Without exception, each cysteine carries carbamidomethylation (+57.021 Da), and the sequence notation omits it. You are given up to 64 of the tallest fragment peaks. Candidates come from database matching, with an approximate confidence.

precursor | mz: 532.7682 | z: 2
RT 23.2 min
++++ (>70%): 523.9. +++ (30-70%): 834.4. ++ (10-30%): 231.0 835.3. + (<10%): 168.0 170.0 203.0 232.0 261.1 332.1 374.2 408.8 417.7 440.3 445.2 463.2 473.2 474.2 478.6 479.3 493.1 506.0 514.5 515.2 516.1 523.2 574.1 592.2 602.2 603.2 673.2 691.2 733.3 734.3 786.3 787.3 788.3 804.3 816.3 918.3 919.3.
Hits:
1. TETMEVINK: 0.99
PTMs: none | Chemical formula: C44H77N11O17S | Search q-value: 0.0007 | Cleavage: one end was not made by the enzyme | Order not shown by the fragments: T1-E2
Annotation: prec-H2O^2+ = 523.9 | y7 = 834.4 | b2 = 231.0 | y7 isotope = 835.3 | y6 = 733.3 | y5 = 602.2 | a2 = 203.0 | y3 = 374.2 | y4 = 473.2 | b3 = 332.1 | y2 = 261.1 | b6 = 691.2 | b7-H2O = 786.3 | b7 = 804.3 | y7^2+ = 417.7 | b6-H2O = 673.2 | y6 isotope = 734.3 | b5 = 592.2 | b7-H2O isotope = 787.3 | y4 isotope = 474.2 | y5 isotope = 603.2 | b4 = 463.2 | b8 = 918.3

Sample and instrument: Recorded for this sample: run type: standard; material: synthetic tryptic peptide pool. The peptide ions were fragmented by CID; the mass spectrometer was Orbitrap Fusion ETD. Low-resolution MS/MS; allow 0.5 m/z on fragment masses. Sample: chemically synthesised peptides.